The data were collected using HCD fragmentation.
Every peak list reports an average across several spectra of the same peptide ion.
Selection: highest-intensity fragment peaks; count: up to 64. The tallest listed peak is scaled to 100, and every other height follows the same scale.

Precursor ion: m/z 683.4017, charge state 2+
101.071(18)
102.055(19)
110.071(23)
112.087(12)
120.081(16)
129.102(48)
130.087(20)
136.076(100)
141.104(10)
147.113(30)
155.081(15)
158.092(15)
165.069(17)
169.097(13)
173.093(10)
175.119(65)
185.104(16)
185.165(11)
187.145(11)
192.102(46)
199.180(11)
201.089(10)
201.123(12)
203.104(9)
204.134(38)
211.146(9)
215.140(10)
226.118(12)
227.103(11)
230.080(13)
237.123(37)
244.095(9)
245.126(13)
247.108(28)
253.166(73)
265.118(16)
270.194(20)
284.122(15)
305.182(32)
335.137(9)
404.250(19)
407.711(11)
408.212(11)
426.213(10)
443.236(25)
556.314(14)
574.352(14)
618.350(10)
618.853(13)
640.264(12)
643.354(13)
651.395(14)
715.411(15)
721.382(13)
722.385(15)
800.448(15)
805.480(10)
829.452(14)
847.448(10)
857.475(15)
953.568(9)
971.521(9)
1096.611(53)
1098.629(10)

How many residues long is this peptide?
The peptide is 13 residues long.

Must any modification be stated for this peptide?
Nope.

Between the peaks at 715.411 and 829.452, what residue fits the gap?
The spacing comes out at 114.041. That corresponds to asparagine (N), residue mass 114.043.

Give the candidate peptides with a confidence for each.
IRPAVNPGISVSR
Confidence in the match: 99%
Lower-ranked matches: none

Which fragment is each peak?
  112.09 R-NH3 immonium
  158.09 y1-NH3
  175.12 y1
  245.13 y2-NH3
  253.17 b2-NH3
  270.19 b2
  651.40 b6
  715.41 y7
  829.45 y8
  1096.61 y11

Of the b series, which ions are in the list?
b2 and b6.